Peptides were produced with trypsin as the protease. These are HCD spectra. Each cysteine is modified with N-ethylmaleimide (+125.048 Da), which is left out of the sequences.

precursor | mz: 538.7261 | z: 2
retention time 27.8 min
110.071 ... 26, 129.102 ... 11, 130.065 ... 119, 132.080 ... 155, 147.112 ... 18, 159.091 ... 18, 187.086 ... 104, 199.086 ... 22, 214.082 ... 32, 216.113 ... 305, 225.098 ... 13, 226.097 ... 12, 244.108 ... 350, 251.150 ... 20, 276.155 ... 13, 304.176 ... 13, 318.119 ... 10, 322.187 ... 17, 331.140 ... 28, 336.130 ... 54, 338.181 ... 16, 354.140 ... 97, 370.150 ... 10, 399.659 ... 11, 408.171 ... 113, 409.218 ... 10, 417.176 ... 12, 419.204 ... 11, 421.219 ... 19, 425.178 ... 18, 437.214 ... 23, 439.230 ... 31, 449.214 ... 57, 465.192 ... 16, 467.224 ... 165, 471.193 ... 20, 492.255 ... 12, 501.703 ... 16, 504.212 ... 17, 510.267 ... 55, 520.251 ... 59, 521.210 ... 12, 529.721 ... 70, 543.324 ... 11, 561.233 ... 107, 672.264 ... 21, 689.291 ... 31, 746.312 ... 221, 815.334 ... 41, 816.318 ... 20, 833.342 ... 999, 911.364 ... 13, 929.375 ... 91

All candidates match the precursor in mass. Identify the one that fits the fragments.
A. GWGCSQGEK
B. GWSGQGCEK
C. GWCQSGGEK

(B)

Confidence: 0.99
Assignments: y1-H2O 129.102; y1 147.112; imm. W 159.091; a2 216.113; b2-H2O 226.097; b2 244.108; y2 276.155; b3 331.140; b4-H2O 370.150; y7-H2O 2+ 408.171; y7 2+ 417.176; y8-NH3 2+ 501.703; y3 504.212; precursor-H2O 2+ 529.721; y4 561.233; y5-NH3 672.264; y5 689.291; y6 746.312; y7-H2O 815.334; y7-NH3 816.318; y7 833.342